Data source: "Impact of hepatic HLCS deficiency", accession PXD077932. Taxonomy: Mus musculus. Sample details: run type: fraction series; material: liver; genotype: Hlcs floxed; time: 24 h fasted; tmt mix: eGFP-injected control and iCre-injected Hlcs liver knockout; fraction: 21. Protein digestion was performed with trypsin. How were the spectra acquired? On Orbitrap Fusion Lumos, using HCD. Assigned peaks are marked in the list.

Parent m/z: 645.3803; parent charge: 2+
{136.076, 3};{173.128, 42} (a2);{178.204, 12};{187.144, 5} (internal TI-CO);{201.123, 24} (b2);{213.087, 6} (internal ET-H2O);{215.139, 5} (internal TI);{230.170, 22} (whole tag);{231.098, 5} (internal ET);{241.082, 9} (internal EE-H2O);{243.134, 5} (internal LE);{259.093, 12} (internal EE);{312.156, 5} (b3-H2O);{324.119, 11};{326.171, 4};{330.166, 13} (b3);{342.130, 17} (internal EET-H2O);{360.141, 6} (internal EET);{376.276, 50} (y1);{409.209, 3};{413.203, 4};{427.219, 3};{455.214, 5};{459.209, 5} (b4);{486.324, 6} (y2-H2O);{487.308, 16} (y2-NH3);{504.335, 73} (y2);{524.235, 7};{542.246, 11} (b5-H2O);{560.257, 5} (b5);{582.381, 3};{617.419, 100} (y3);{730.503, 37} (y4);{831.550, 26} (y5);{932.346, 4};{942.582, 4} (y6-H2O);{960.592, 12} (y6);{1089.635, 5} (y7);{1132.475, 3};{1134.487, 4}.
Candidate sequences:
1) SLEETIIQK[TMT6plex] (confident)
Modifications: a TMT 6/10/11-plex tag on K9; Calculated monoisotopic mass: 1288.7441 Da; Precursor mass error: +1.5 ppm; Explained intensity: 89%; Bond coverage: 7 of 8; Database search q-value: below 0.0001; Source protein: Golgi-specific brefeldin A-resistance guanine nucleotide exchange factor 1 (Gbf1, Q6DFZ1); Protein's organism: Mus musculus; Residues whose order the peaks leave open: S1-L2